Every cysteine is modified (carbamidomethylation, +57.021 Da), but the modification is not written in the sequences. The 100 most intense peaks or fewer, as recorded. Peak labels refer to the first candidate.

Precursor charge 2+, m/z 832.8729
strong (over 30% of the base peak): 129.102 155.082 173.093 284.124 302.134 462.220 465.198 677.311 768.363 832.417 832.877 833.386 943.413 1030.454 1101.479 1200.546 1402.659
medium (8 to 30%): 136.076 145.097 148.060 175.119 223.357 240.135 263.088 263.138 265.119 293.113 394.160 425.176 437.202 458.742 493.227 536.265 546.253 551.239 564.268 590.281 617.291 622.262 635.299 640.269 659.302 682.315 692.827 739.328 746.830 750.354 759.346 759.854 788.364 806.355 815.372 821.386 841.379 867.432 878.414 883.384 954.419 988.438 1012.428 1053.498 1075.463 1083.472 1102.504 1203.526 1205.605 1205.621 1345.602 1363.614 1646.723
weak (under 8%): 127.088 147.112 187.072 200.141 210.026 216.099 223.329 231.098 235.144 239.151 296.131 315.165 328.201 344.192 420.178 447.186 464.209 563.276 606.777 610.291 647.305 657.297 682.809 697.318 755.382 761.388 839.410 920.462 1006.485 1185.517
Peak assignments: 148.060 y1 +E | 263.088 y2 +D | 462.220 y4 +KA | 590.281 y5 +Q | 677.311 y6 +S | 806.355 y7 +E | 943.413 y8 +H | 1030.454 y9 +S | 1101.479 y10 +A | 551.239 y10++ | 1200.546 y11 +V | 1363.614 y12 +Y | 682.315 y12++ | 746.830 y13++ +E | 173.093 b2 +AT | 302.134 b3 +E | 465.198 b4 +Y | 564.268 b5 +V | 635.299 b6 +A | 988.438 b9 +SHE | 1075.463 b10 +S | 1203.526 b11 +Q | 1402.659 b13 +KA | 759.346 b14++ +D | 659.302 y6-H2O | 1012.428 y9-H2O | 1083.472 y10-H2O | 1345.602 y12-H2O | 155.082 b2-H2O | 284.124 b3-H2O | 447.186 b4-H2O | 546.253 b5-H2O | 617.291 b6-H2O | 841.379 b8-H2O | 1185.517 b11-H2O | 692.827 b13-H2O++ | 145.097 a2 | 437.202 a4 | 832.877 precursor++ | 187.072 internal AD | 200.141 internal KA | 216.099 internal SQ | 231.098 internal TE | 235.144 internal YV-CO | 263.138 internal YV | 265.119 internal EY-CO | 293.113 internal EY | 315.165 internal KAD | 328.201 internal QKA | 344.192 internal SQK | 394.160 internal TEY | 425.176 internal ASHE | 493.227 internal TEYV | 136.076 Y immonium | 759.854 b14++ 13C
Matches: {"ATEYVASHESQKADE": 0.99}
Elemental formula: C69H105N19O29
Mass error: -0.8 ppm
Species: Saccharomyces cerevisiae
Precursor neutral mass: 1663.731 Da
Residues whose order the peaks leave open: A1-T2, K12-A13

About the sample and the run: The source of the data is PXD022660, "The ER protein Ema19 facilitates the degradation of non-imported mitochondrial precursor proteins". Species listed for the study: Chlamydomonas reinhardtii and Saccharomyces cerevisiae. Experimental condition: material: cell lysate; medium: full medium with 2% glucose; extract: GFP-Trap co-immunoprecipitation, on-bead tryptic digest. The digesting enzyme was trypsin. Data were collected on Q Exactive HF. Peaks come from MaxQuant's processed lists, in which most multiply charged fragments are given as 1+.